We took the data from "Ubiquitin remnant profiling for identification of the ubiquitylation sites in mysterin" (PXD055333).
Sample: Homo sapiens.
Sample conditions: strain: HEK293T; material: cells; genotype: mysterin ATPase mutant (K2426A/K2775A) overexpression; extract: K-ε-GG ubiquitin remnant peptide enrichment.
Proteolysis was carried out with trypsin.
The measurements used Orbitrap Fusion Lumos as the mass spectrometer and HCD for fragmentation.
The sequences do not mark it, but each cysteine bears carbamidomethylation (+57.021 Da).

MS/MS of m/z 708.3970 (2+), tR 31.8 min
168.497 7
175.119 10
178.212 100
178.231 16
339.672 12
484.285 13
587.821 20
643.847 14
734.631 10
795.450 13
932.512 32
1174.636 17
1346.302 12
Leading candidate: IQK(+114.04)HQEHILR (prob. 90%)
PTMs: a diglycine remnant of ubiquitin on K3; Elemental formula: C61H102N22O17; Monoisotopic mass: 1414.7793 Da; Error: +0.1 ppm; Matched intensity: 38%; Backbone bonds with an ion: 4 of 9; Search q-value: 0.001; Protein match: Transcription intermediary factor 1-beta (TRIM28, Q13263); Location: 338-347; Species: Homo sapiens; Residues whose order the peaks leave open: I1-Q2, Q5-L9
Assignments:
175.12 → y1
795.45 → y6
932.51 → y7
1174.64 → y8
587.82 → y8++
484.29 → b3